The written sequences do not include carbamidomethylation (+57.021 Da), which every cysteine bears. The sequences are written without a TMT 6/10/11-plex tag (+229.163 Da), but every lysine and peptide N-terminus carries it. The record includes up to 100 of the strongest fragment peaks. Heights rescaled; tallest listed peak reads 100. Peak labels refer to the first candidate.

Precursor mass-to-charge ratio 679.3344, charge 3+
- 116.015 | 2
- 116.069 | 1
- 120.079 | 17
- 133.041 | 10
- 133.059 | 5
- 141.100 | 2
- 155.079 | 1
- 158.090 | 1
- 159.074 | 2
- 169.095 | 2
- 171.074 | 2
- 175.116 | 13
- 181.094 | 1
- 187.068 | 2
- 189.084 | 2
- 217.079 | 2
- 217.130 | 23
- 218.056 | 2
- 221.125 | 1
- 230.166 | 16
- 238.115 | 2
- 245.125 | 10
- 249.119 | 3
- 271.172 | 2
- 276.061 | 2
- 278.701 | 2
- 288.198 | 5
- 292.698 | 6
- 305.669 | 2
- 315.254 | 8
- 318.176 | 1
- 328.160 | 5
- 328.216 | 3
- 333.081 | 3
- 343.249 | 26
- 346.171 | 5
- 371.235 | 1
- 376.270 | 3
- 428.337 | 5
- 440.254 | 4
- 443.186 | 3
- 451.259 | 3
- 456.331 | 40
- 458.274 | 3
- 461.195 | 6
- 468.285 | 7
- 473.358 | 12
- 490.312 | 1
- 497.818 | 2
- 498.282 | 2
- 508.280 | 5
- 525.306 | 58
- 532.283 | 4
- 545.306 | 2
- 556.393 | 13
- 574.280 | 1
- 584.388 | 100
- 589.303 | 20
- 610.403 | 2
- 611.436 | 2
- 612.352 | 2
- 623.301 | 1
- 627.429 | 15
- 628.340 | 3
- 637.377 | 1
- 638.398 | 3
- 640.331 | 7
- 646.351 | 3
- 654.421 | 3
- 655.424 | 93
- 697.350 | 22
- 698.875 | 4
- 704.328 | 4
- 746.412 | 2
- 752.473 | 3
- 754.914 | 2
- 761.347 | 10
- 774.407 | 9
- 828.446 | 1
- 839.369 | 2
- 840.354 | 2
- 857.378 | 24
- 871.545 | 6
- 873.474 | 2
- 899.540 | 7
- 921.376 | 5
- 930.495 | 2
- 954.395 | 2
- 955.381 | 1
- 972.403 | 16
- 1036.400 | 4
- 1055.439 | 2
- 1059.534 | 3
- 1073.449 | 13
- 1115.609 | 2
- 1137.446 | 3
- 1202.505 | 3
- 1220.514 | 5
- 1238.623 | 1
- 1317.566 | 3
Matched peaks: 120.079 [imm F]; 133.041 [imm C(cam)]; 141.100 [int(AP-CO)]; 155.079 [int(GP)]; 158.090 [y1-NH3]; 169.095 [int(AP)]; 175.116 [y1]; 189.084 [int(TD-CO)]; 217.079 [int(TD)]; 217.130 [int(PF-CO)]; 218.056 [int(CG)]; 221.125 [int(FT-CO)]; 230.166 [whole tag]; 245.125 [int(PF)]; 249.119 [int(FT)]; 271.172 [y2-NH3]; 276.061 [int(DC)]; 288.198 [y2]; 315.254 [a1]; 328.160 [int(PFT-H2O)]; 333.081 [int(DCG)]; 343.249 [b1]; 346.171 [int(PFT)]; 371.235 [y3-CH4SO]; 428.337 [a2]; 456.331 [b2]; 461.195 [y8²⁺]; 468.285 [y4-CH4SO]; 525.306 [y5-CH4SO]; 532.283 [y4]; 556.393 [a3]; 584.388 [b3]; 589.303 [y5]; 627.429 [a4]; 638.398 [b4-NH3]; 640.331 [y6-CH4SO]; 655.424 [b4]; 697.350 [y7-CH4SO]; 704.328 [y6]; 752.473 [b5]; 761.347 [y7]; 857.378 [y8-CH4SO]; 871.545 [a6]; 899.540 [b6]; 921.376 [y8]; 972.403 [y9-CH4SO]; 1036.400 [y9]; 1073.449 [y10-CH4SO]; 1115.609 [b8]; 1137.446 [y10]; 1220.514 [y11-CH4SO]; 1317.566 [y12-CH4SO]
Interpretation: LLQAPFTDCGDGPM[Oxidation]LR (99%)
Mods: oxidation on M14; Formula: C85[13C]4H143N22[15N]O27S2; Monoisotopic mass: 2035.0070 Da; Precursor mass error: -12.6 ppm; Explained intensity: 84%; Bonds covered: 14 of 15; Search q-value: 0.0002; From protein: Inositol 1,4,5-trisphosphate-gated calcium channel ITPR1 (Itpr1, P11881); Location: 522-537; Taxon: Mus musculus; Observed mass: 2034.981 Da
Further peaks fit a co-eluting peptide: LDSTQVGEFLGDNDKFNK, 4+, precursor 679.36. Ions: 376.270 [y1]; 458.274 [b2]; 490.312 [y2]; 545.306 [b3]; 637.377 [y3]; 646.351 [b4]; 774.407 [b5]; 873.474 [b6]; 930.495 [b7]; 1059.534 [b8]

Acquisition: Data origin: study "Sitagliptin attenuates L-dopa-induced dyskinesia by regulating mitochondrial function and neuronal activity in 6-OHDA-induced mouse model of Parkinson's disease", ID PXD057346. This sample is of Mus musculus origin. The proteins had been digested by trypsin. Mass spectrometer Orbitrap Exploris 240, fragmentation HCD.